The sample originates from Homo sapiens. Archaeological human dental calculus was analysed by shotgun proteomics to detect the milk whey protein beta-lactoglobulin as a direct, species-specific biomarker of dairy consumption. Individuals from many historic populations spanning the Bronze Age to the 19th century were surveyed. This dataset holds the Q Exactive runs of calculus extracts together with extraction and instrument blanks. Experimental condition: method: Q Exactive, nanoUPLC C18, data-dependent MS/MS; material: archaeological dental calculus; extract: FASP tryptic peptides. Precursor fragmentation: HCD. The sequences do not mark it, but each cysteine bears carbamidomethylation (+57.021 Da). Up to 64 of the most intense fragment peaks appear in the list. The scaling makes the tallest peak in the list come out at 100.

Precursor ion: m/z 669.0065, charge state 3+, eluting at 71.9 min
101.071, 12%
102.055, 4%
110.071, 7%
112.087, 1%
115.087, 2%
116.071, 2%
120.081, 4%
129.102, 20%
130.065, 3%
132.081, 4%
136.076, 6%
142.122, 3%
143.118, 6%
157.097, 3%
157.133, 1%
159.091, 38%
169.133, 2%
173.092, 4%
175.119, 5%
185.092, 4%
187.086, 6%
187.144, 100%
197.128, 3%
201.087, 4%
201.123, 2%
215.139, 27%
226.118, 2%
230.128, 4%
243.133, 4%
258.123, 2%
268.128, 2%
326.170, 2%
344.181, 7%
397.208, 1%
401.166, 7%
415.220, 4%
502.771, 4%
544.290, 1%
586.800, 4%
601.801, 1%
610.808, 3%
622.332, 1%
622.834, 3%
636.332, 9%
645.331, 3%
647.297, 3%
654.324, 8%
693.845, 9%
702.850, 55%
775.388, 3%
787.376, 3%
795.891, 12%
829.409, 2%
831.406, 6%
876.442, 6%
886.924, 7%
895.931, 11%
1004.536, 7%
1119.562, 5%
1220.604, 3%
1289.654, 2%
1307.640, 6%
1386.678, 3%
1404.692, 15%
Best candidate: TLEAWPSTDKTKREEVD
Chance of being right: 99%
Modifications: none; Error: +8.8 ppm; Bond coverage: 11 of 16; From protein: Amelogenin, X isoform (AMELX, Q99217); Location: 175-191; Organism: Homo sapiens; Observed mass: 2003.998 Da
Annotation: 102.055 Imm-E; 112.087 Imm-R-NH3; 157.097 internal PS-CO; 159.091 Imm-W; 173.092 internal EA-CO; 185.092 internal PS; 187.144 a2; 197.128 b2-H2O; 201.087 internal EA; 215.139 b2; 230.128 internal AW-CO; 243.133 internal LE; 258.123 internal AW; 326.170 b3-H2O; 344.181 b3; 397.208 b4-H2O; 401.166 internal PSTD; 415.220 b4; 502.771 y8++; 601.801 y10-H2O++; 610.808 y10++; 647.297 y5; 654.324 y11++; 693.845 y12-H2O++; 702.850 y12++; 775.388 y6; 787.376 y13-NH3++; 795.891 y13++; 831.406 y14++; 876.442 y7; 886.924 y15-H2O++; 895.931 y15++; 1004.536 y8; 1119.562 y9; 1220.604 y10; 1307.640 y11; 1386.678 y12-H2O; 1404.692 y12